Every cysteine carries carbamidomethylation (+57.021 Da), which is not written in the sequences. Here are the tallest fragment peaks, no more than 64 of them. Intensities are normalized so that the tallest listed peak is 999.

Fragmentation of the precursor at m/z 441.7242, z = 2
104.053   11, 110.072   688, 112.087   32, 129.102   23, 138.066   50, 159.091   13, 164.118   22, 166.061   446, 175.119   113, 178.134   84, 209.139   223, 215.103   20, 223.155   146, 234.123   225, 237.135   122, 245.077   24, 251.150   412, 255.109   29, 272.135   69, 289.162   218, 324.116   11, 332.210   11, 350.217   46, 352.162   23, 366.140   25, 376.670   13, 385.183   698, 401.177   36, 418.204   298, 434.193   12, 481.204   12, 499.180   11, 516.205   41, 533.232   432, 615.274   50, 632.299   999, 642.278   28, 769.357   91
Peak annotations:
110.072: imm H
112.087: imm R-NH3
175.119: y1
209.139: int(HV-CO)
215.103: int(VD)
223.155: a2
237.135: int(HV)
245.077: int(DE)
251.150: b2
272.135: y2-NH3
289.162: y2
332.210: b3-H2O
350.217: b3
352.162: int(HVD)
376.670: y6-NH3(2+)
385.183: y6(2+)
401.177: y3-NH3
418.204: y3
481.204: int(HVDE)
516.205: y4-NH3
533.232: y4
615.274: y5-NH3
632.299: y5
769.357: y6
Candidate: IHVDENR
P(correct): 0.99
Chemical formula: C36H59N13O13 | Monoisotopic mass: 881.4355 Da | Precursor error: -1.9 ppm | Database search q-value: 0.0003

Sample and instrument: Derived from Bacillus amyloliquefaciens. Sample conditions: strain: Ba168 (CGMCC 6462); material: culture supernatant proteins; medium: inorganic nitrogen medium (glucose, ammonium sulfate); time: 72 h; extract: ammonium sulfate precipitate, tryptic digest. The digestion used trypsin. Measured on Q Exactive.